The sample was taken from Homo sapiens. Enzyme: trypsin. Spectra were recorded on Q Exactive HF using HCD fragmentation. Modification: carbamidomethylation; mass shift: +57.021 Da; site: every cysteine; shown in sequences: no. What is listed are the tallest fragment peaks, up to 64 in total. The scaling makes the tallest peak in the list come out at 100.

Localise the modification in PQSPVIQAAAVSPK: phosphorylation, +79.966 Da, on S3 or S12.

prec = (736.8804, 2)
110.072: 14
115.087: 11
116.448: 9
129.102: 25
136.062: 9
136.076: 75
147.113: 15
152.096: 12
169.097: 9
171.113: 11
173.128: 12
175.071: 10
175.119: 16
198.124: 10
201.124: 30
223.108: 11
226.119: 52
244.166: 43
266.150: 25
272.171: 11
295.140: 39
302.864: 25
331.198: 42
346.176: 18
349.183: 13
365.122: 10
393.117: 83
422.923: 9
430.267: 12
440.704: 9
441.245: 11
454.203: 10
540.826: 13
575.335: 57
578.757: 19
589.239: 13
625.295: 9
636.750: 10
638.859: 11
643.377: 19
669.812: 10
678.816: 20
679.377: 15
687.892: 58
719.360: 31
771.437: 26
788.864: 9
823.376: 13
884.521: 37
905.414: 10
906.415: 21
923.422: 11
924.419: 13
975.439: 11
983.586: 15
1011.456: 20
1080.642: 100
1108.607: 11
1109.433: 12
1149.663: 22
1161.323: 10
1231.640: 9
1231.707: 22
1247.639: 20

The signal assigned to y3 at 331.198, b3 at 393.117 and y11 at 1080.642 is compatible with S3 and not with S12. The modification lies on S3, hence PQS[Phospho]PVIQAAAVSPK.

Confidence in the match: confident
Fragment matches:
m/z 129.102: y1-H2O
m/z 147.113: y1
m/z 171.113: internal AV
m/z 198.124: a2
m/z 226.119: b2
m/z 244.166: y2
m/z 295.140: b3-H3PO4
m/z 331.198: y3
m/z 365.122: a3
m/z 393.117: b3
m/z 430.267: y4
m/z 540.826: y11^2
m/z 575.335: y12-H3PO4^2
m/z 589.239: b5
m/z 643.377: y7
m/z 687.892: precursor-H3PO4^2
m/z 771.437: y8
m/z 884.521: y9
m/z 983.586: y10
m/z 1080.642: y11
m/z 1149.663: y12-H3PO4
m/z 1247.639: y12